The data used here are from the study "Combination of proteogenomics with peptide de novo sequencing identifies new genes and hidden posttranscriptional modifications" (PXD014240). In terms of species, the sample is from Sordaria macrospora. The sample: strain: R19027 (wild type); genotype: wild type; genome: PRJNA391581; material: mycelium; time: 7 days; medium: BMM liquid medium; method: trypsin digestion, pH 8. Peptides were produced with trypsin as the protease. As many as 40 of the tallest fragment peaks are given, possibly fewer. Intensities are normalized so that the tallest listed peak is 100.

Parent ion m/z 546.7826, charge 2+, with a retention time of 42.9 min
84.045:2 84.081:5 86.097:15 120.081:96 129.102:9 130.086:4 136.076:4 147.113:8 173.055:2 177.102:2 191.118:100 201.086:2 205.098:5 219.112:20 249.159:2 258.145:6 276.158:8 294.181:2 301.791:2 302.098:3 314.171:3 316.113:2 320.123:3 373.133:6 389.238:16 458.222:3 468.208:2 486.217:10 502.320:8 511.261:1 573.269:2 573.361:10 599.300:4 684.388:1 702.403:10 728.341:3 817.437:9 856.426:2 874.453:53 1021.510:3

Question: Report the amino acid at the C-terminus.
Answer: Lysine, i.e. K.

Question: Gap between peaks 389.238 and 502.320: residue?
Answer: The residue matching the gap of 113.082 is leucine or isoleucine (L/I), residue mass 113.084.

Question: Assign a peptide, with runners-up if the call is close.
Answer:
  AFGDEALLEK - 99%

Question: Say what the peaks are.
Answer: 147.113 y(1) | 276.158 y(2) | 389.238 y(3) | 502.320 y(4) | 573.361 y(5) | 702.403 y(6) | 817.437 y(7) | 874.453 y(8) | 1021.510 y(9) | 511.261 y(9)++ | 219.112 b(2) | 129.102 y(1)-H2O | 130.086 y(1)-NH3 | 258.145 y(2)-H2O | 684.388 y(6)-H2O | 856.426 y(8)-H2O | 191.118 a(2) | 173.055 int(GD) | 177.102 int(FG-CO) | 201.086 int(EA) | 205.098 int(FG) | 302.098 int(GDE) | 314.171 int(EAL) | 316.113 int(DEA) | 320.123 int(FGD) | 373.133 int(GDEA) | 84.045 E-H2O immonium | 84.081 K-NH3 immonium | 86.097 L/I immonium | 120.081 F immonium

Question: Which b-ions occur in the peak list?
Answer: b2.